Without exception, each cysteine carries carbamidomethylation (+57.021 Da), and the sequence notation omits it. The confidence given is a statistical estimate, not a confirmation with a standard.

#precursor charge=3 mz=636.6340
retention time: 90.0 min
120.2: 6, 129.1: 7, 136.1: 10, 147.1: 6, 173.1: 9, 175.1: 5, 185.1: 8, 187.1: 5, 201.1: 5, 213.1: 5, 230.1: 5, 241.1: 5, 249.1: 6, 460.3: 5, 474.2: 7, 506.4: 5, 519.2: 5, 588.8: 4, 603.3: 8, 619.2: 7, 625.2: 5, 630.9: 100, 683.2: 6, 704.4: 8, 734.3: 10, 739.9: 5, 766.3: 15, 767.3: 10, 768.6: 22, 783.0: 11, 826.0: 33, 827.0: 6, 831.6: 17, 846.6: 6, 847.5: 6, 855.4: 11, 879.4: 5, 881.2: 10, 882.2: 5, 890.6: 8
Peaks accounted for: 175.1 y1 +R | 474.2 y3 +LW | 603.3 y4 +E | 766.3 y5 +Y | 879.4 y6 +L | 704.4 y10^2+ | 739.9 y11^2+ +A | 768.6 y12^2+ +G | 826.0 y13^2+ +D | 890.6 y14^2+ +E | 230.1 a2 | 630.9 parent-H2O^3+ | 136.1 imm(Y)
Sequence: QEDGADRQELYELWR - secure, 99%
PTMs: none
Formula: C82H122N24O29
Precursor mass error: -0.4 ppm
Explained intensity: 54%
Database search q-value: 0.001
Order taken from the database: D6-E9, L13-W14

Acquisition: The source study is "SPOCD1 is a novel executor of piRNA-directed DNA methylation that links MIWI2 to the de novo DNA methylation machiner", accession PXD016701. The sample was prepared from Mus musculus. The sample: material: foetal testis; time: embryonic day 16.5; genotype: Spocd1 HA-tagged (Spocd1HA/+); treatment: benzonase; extract: anti-HA immunoprecipitation. Protease for the digest: trypsin. Instrument: Orbitrap Fusion Lumos; fragmentation: HCD. Fragments were measured at unit resolution, so match them within 0.5 m/z.